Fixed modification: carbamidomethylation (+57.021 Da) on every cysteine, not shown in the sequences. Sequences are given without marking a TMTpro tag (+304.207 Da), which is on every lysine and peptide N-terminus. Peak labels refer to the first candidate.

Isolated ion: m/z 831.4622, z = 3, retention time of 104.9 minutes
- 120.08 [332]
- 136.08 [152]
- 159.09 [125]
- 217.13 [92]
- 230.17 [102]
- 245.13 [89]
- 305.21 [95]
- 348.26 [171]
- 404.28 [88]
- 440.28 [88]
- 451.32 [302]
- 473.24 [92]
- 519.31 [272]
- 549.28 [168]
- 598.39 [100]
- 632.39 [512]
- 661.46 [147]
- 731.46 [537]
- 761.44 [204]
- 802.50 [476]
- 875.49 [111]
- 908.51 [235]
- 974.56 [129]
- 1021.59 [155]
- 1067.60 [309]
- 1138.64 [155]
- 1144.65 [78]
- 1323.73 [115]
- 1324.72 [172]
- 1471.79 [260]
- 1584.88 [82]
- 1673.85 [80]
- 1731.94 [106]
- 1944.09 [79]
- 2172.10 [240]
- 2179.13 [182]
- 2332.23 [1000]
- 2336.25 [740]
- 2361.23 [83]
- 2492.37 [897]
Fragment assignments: 451.32 = y1 +K; 661.46 = y3 +PL; 1067.60 = y7; 1138.64 = y8 +A; 1324.72 = y9 +W; 1471.79 = y10 +F; 1584.88 = y11 +I; 1731.94 = y12 +F; 1944.09 = y14 +LV; 549.28 = b2 +ED; 761.44 = b4 +LV; 908.51 = b5 +F; 1021.59 = b6 +I; 1673.85 = b11; 802.50 = y5-NH3; 2492.37 = p; 120.08 = immonium F; 159.09 = immonium W; 305.21 = cleaved tag
Ranked matches:
- EDLVFIFWAPESAPLK + a sodium ion in place of a proton (+21.982 Da) (site open), probability 0.90
Precursor neutral mass: 2491.365 Da

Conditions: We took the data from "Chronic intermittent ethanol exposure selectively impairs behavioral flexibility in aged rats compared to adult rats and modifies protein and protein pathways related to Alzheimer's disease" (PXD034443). The sample was taken from Rattus norvegicus. Peptides were generated by digestion with trypsin. The mass spectrometer was Q Exactive HF.